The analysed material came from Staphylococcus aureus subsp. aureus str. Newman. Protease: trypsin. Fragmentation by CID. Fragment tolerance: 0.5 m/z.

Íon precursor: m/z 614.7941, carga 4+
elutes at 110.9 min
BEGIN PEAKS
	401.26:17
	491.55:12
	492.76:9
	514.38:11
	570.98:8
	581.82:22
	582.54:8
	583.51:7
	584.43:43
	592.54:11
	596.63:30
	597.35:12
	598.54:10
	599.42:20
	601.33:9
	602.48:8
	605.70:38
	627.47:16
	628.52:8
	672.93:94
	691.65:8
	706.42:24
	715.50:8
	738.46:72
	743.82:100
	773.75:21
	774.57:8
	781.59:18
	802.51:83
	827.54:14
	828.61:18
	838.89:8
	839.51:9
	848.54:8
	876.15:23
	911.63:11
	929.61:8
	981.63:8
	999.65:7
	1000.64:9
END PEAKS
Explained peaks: 599.42 -> y10²⁺; 672.93 -> y11²⁺ +F; 738.46 -> y12²⁺ +M; 773.75 -> y13²⁺ +A; 802.51 -> y14²⁺ +G; 876.15 -> y15²⁺ +F; 584.43 -> y15³⁺; 911.63 -> y16²⁺ +A; 743.82 -> y20³⁺; 781.59 -> y21³⁺ +L; 706.42 -> b7; 981.63 -> b10 +FGA; 491.55 -> b10²⁺; 839.51 -> b16²⁺
Interpretation: NLDK(+8.01)GVAFGAMFSDSEDLMHQK(+8.01) (prob. 0.99)
PTMs: a heavy SILAC label on K4 and a heavy SILAC label on K22 | Theoretical neutral mass: 2455.1483 Da | Intensity explained: 63% | Protein: Putative dipeptidase SAV1751 (SAV1751, Q7A2R1) | Neutral mass: 2455.147 Da | Order not shown by the fragments: D3-V6, S13-E16, D17-K22